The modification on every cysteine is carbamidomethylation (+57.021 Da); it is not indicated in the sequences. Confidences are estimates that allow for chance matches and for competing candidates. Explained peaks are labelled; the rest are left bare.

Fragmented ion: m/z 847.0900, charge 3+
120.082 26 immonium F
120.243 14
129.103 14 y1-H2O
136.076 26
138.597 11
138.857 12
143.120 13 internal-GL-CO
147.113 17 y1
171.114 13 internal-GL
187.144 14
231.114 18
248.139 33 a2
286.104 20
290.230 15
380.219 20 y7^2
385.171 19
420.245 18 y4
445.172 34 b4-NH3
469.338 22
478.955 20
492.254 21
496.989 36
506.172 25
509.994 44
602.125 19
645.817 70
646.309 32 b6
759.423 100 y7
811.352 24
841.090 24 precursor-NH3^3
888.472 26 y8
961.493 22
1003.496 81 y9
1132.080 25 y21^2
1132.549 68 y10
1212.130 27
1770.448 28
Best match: QFEGLADKLSFGLEDEPLETATK via the M+1 peak
Conf.: 45%
Competing matches: Q[+0.9840]FEGLADKLSFGLEDEPLETATK (prob. 45%)
Deamidation and a 13C precursor both add about 1 Da.
Species: Homo sapiens

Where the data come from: Sample: Homo sapiens. Digestion enzyme: trypsin. Fragmentation used: HCD.